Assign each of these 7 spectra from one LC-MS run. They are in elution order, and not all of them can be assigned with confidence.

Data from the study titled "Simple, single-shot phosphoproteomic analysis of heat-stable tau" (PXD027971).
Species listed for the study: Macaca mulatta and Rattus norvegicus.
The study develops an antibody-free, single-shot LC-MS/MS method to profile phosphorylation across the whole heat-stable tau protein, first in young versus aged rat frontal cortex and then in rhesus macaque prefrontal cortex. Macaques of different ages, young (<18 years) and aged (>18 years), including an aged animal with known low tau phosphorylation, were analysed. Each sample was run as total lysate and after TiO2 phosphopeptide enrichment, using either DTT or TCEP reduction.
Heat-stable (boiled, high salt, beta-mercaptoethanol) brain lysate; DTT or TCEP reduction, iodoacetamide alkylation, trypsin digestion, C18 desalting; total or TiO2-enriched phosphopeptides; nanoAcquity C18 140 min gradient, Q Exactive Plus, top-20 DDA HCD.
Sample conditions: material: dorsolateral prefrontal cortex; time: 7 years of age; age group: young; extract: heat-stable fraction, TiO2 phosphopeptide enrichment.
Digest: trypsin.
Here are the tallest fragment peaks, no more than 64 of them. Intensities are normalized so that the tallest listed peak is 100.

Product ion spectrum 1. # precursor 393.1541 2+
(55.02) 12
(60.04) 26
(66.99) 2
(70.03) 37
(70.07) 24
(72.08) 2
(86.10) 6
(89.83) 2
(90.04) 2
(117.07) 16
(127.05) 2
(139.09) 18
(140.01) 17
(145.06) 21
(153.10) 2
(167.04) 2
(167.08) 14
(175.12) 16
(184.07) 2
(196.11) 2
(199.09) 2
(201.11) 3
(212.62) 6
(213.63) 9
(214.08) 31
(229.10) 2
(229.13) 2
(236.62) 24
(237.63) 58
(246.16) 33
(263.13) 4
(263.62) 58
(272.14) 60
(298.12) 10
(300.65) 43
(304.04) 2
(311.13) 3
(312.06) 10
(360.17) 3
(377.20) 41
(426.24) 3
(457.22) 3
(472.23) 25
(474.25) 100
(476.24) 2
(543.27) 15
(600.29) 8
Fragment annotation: 60.04 a1, 70.07 immonium P, 117.07 a2, 127.05 b2-H2O, 145.06 b2, 175.12 y1, 201.11 internal-PM-CO, 214.08 b3-H3PO4, 229.10 internal-PM, 229.13 y2-NH3, 237.63 y4^2, 246.16 y2, 272.14 y5-H3PO4^2, 300.65 y6-H3PO4^2, 311.13 b4-H3PO4, 312.06 b3, 360.17 y3-NH3, 377.20 y3, 457.22 y4-NH3, 474.25 y4, 543.27 y5-H3PO4, 600.29 y6-H3PO4
Proposed peptide: SGS(ph)PMAR, probability 99%
PTMs: phosphorylation on S3 | Mass error: -0.3 ppm | Observed mass: 784.294 Da

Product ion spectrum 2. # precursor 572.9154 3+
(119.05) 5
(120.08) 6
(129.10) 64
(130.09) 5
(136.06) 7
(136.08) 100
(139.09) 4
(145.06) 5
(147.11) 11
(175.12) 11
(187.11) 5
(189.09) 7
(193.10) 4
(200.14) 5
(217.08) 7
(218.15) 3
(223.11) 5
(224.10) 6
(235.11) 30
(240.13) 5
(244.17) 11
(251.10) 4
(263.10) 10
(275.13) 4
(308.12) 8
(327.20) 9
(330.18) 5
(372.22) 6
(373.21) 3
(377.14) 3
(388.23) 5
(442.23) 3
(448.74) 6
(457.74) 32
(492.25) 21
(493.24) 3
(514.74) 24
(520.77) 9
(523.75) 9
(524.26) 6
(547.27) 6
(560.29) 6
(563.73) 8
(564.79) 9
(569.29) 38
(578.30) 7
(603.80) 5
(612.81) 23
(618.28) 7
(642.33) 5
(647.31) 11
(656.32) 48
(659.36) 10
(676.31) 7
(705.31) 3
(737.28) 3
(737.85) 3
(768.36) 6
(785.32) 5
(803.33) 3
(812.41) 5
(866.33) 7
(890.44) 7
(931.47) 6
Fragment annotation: 136.08 immonium Y, 145.06 b2, 175.12 y1, 223.11 internal-YS-CO, 251.10 internal-YS, 308.12 b3, 330.18 y6^2, 377.14 b4-H2O, 448.74 y9-H2O^2, 457.74 y9^2, 492.25 y10-H3PO4^2, 520.77 y11-H3PO4^2, 569.29 y12-H3PO4^2, 612.81 y13-H3PO4^2, 618.28 y12^2, 642.33 y6-NH3, 656.32 y14-H3PO4^2, 659.36 y6, 705.31 y14^2, 737.85 y15-H3PO4^2
Proposed peptide: SGYSSPGS(ph)PGTPGSRSR, probability 98%
PTMs: phosphorylation on S8 | Mass error: -1.2 ppm | Observed mass: 1715.724 Da

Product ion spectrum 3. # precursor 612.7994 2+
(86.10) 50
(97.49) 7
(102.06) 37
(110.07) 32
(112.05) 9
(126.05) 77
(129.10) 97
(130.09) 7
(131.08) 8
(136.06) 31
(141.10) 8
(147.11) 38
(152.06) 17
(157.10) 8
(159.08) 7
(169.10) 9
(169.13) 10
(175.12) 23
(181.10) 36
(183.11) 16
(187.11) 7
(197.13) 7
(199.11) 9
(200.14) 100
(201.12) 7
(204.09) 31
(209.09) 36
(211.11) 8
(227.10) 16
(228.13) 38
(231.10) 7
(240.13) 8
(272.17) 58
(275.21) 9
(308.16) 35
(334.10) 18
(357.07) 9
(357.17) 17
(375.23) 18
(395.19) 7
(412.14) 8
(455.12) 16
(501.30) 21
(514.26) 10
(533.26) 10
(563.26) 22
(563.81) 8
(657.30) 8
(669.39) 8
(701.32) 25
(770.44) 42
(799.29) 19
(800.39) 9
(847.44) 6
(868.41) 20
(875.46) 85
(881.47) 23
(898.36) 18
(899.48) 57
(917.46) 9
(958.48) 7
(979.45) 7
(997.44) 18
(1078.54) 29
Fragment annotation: 86.10 immonium L/I, 102.06 immonium E, 129.10 y1-H2O, 130.09 y1-NH3, 147.11 y1, 200.14 a2, 211.11 b2-NH3, 228.13 b2, 275.21 y2, 357.17 b3, 501.30 y4, 563.81 prec-H3PO4^2, 669.39 y6-H3PO4, 770.44 y7-H3PO4, 868.41 y7, 899.48 y8-H3PO4, 979.45 y8-H2O, 997.44 y8
Proposed peptide: NLETVS(ph)PEKK, probability 98%
PTMs: phosphorylation on S6 | Mass error: +3.6 ppm | Organism: Macaca mulatta | Observed mass: 1223.584 Da

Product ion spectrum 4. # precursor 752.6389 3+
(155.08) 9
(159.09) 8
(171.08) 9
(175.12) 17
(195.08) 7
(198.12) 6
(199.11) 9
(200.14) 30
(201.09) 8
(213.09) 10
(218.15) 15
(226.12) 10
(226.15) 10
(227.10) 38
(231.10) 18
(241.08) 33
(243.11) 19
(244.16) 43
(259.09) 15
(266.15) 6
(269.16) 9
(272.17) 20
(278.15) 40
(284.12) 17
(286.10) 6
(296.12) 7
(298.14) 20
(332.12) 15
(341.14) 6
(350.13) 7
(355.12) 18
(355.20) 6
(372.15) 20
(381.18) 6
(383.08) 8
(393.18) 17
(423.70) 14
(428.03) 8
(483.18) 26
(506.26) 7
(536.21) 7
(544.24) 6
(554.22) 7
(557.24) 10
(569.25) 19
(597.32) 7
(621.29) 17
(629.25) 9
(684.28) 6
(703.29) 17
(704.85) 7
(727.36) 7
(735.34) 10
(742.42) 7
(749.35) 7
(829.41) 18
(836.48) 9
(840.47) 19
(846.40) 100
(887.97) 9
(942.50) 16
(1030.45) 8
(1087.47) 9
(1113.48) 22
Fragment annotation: 226.12 internal-AGP, 231.10 a2, 241.08 b2-H2O, 259.09 b2, 278.15 y2, 284.12 internal-GPE, 298.14 internal-PEA, 341.14 internal-DPQ, 355.12 b3-H2O, 372.15 internal-ENQ, 393.18 y3, 423.70 y7^2, 483.18 b4-H2O, 506.26 y4, 554.22 b5-H2O, 569.25 internal-PQDLD, 621.29 y5, 629.25 b6, 749.35 y6, 846.40 y7, 1030.45 y9-H3PO4
Proposed peptide: EENQAGPEATTS(ph)DPQDLDMK, probability 60% / EENQAGPEATT(ph)SDPQDLDMK, probability 15% / EENQAGPEAT(ph)TSDPQDLDMK, probability 15%
Observed mass: 2254.895 Da

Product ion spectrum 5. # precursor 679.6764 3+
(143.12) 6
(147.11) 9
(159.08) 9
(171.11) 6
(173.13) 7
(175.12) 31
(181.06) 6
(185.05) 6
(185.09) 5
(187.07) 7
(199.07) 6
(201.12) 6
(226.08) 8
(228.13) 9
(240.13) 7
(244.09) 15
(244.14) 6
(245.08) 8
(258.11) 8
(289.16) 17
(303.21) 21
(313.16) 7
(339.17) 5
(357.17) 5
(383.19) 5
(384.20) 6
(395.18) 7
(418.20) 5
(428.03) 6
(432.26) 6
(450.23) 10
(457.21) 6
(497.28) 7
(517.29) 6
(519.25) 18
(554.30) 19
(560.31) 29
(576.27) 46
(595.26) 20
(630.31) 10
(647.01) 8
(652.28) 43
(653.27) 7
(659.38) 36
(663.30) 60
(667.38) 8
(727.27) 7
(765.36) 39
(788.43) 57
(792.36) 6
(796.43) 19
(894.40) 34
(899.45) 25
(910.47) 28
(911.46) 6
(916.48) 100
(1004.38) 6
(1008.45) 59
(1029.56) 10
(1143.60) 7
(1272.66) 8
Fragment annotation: 143.12 internal-IG-CO, 171.11 internal-IG, 175.12 y1, 226.08 internal-EN-H2O, 228.13 internal-NI, 244.09 internal-EN, 244.14 b2, 258.11 internal-QE, 303.21 y2, 313.16 b3-H3PO4, 339.17 internal-IEN-H2O, 357.17 internal-IEN, 383.19 b7^2, 384.20 b4-H3PO4, 432.26 y3, 450.23 y7-NH3^2, 497.28 b5-H3PO4, 554.30 b6-H3PO4, 560.31 y4, 595.26 b5, 647.01 prec-H3PO4^3, 652.28 b6, 659.38 y5, 667.38 b7-H3PO4, 765.36 b7, 788.43 y6, 796.43 b8-H3PO4, 894.40 b8, 899.45 y7-NH3, 910.47 b9-H3PO4, 916.48 y7, 1008.45 b9, 1029.56 y8, 1143.60 y9, 1272.66 y10
Proposed peptide: RSS(ph)AIGIENIQEVQEKR, probability 80% / RS(ph)SAIGIENIQEVQEKR, probability 20%
Observed mass: 2036.007 Da

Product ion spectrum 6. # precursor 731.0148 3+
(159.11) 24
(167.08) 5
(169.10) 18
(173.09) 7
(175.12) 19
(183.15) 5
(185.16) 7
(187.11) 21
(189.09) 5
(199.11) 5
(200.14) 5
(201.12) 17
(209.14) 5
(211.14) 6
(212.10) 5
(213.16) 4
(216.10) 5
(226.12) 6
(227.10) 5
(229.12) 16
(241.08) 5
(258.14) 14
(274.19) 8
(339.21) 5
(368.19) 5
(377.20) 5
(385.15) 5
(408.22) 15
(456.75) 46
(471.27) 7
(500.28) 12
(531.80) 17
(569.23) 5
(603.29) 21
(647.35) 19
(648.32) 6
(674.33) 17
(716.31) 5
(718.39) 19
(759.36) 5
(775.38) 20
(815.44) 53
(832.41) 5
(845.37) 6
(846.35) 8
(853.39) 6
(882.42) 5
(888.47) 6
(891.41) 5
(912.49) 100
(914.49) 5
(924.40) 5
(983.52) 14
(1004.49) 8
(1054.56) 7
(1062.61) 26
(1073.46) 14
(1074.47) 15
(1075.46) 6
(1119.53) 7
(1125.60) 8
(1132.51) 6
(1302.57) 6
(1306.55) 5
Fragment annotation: 159.11 a2, 169.10 b2-H2O, 173.09 internal-AT, 175.12 y1, 187.11 b2, 199.11 internal-PE-CO, 201.12 internal-EV-CO, 226.12 internal-PQ, 227.10 internal-PE, 229.12 internal-EV, 258.14 b3, 274.19 y2, 368.19 internal-PQAA, 408.22 y7^2, 456.75 y8^2, 500.28 y4, 647.35 y5, 718.39 y6, 815.44 y7, 912.49 y8, 983.52 y9, 1054.56 y10, 1073.46 b11-CH4SO, 1074.47 b11-CH4SO iso1, 1125.60 y11
Proposed peptide: SVATGPM(ox)T(ph)PQAAAPPAFPEVR, probability 90% / SVAT(ph)GPM(ox)TPQAAAPPAFPEVR, probability 5%
PTMs: oxidation on M7 and phosphorylation on T8 | Mass error: +2.1 ppm | Organism: Macaca mulatta | Observed mass: 2190.023 Da

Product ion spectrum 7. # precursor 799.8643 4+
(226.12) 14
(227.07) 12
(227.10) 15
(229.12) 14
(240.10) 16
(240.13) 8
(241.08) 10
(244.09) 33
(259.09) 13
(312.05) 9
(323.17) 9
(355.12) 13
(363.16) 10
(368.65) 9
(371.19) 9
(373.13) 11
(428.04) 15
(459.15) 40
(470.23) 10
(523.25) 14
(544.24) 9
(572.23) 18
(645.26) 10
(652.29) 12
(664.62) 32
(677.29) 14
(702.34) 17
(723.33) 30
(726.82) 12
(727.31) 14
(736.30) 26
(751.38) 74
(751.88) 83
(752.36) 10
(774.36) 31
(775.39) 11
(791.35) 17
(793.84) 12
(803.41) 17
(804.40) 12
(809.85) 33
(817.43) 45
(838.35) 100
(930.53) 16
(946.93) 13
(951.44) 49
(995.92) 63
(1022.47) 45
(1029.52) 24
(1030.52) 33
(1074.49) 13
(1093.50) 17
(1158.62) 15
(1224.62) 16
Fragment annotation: 355.12 internal-EQD-H2O, 371.19 internal-IEQ, 373.13 internal-EQD, 523.25 y4, 652.29 y5, 723.33 y6, 774.36 y7-CH4SO, 809.85 b15^2, 838.35 y7, 946.93 b18-H3PO4^2, 951.44 y8, 995.92 b18^2, 1022.47 y9, 1074.49 b21-H3PO4^2, 1093.50 y10
Proposed peptide: KKSEPSS(ph)PDHGSSTIEQDLAALDAEM(ox)TQK, probability 45% / KKS(ph)EPSSPDHGSSTIEQDLAALDAEM(ox)TQK, probability 15% / KKSEPS(ph)SPDHGSSTIEQDLAALDAEM(ox)TQK, probability 10% / KKSEPSSPDHGSS(ph)TIEQDLAALDAEM(ox)TQK, probability 5%
Observed mass: 3195.428 Da